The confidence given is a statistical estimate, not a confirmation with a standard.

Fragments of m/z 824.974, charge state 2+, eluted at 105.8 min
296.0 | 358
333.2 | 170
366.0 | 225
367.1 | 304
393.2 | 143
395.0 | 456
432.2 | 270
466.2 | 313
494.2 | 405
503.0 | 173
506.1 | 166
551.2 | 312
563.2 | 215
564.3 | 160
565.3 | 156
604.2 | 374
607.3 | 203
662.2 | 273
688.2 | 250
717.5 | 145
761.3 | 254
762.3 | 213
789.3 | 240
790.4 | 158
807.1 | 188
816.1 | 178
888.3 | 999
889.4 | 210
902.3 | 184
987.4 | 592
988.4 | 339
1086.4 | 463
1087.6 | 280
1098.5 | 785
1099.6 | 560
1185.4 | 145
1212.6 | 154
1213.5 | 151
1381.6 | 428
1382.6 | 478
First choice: APVPVVVVGNLTAGGNGK
Certainty: confident
Modified residues: none | Molecular formula: C73H125N21O22 | From protein: Tetraacyldisaccharide 4'-kinase (lpxK, Q8XDH0) | Position in protein: 44-61 | Order taken from the database: P2-V3, P4-V6, G9-L11, G14-K18
What each peak is:
mz,ion
432.2,y5
494.2,y11^2
503.0,y6
563.2,b6
604.2,y7
662.2,b7
761.3,b8
789.3,y17^2
816.1,p-18^2
888.3,y10
889.4,y10 13C
987.4,y11
988.4,y11 13C
1086.4,y12
1087.6,y12 13C
1381.6,y15

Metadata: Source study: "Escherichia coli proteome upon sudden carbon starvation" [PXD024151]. The origin of the sample is Escherichia coli. The sample: material: cells. Peptides were produced with trypsin as the protease. Data were collected with CID fragmentation on LTQ Orbitrap Elite. Fragments were measured at unit resolution, so match them within 0.5 m/z.